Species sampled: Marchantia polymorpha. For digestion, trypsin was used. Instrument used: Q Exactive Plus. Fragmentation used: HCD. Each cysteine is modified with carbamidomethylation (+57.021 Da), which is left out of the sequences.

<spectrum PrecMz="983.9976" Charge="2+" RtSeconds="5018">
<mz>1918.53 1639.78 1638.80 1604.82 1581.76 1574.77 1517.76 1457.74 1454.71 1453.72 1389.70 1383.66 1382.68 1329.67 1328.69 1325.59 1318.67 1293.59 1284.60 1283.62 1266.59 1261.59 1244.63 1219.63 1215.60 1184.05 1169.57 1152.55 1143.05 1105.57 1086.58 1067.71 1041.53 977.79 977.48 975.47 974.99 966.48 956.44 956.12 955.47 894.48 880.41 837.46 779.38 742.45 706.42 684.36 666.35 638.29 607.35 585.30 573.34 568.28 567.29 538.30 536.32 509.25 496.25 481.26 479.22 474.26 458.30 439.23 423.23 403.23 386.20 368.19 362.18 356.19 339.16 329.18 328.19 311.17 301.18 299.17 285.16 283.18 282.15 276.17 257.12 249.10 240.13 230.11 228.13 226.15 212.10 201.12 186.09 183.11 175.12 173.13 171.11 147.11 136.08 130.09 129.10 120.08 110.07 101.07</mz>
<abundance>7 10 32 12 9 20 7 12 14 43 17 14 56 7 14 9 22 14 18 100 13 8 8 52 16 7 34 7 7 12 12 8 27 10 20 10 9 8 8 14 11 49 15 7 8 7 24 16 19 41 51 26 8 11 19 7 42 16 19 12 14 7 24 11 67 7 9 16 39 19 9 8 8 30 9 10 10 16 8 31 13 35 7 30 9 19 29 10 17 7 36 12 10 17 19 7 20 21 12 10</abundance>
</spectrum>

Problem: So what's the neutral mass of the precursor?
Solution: 1965.981 Da [(m/z − 1.00728) × 2].

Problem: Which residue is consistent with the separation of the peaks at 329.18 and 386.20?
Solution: The interval measures 57.02 and matches glycine (G), residue mass 57.02.

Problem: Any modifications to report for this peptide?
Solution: Yes, it is modified: oxidation on M11.

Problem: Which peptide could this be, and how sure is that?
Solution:
- GATVGQAVNQM[Oxidation]GMVALFTR (confidence 99%)

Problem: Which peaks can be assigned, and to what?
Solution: y1 = 175.12, y2 = 276.17, y3 = 423.23, y4 = 536.32, y5 = 607.35, y6 = 706.42, y7 = 837.46, y8 = 894.48, y9 = 1041.53, y10 = 1169.57, y11 = 1283.62, y12 = 1382.68, y13 = 1453.72, y15 = 1638.80, y18 2+ = 955.47, b3 = 230.11, b4 = 329.18, b5 = 386.20, b7 = 585.30, b8 = 684.36, y10-NH3 = 1152.55, y11-CH4SO = 1219.63, y11-NH3 = 1266.59, b3-H2O = 212.10, b4-H2O = 311.17, b5-H2O = 368.19, b6-H2O = 496.25, b7-H2O = 567.29, b7-NH3 = 568.28, b8-H2O = 666.35, a2 = 101.07, a4 = 301.18, prec-H2O 2+ = 974.99, prec-NH3 2+ = 975.47, int. AV = 171.11, int. TV-CO = 173.13, int. TV-H2O = 183.11, int. GQ = 186.09, int. TV = 201.12, int. GQA = 257.12, int. VGQ = 285.16, int. QAV = 299.17, int. VGQA = 356.19, F immonium = 120.08

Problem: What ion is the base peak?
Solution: mz=1283.62; ion=y11; description=the last 11 residues (NQMGMVALFTR), charge 1+

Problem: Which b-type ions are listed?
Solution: b3, b4, b5, b7 and b8.

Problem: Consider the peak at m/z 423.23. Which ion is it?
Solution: m/z 423.23 corresponds to y3, i.e. the last 3 residues (FTR), charge 1+.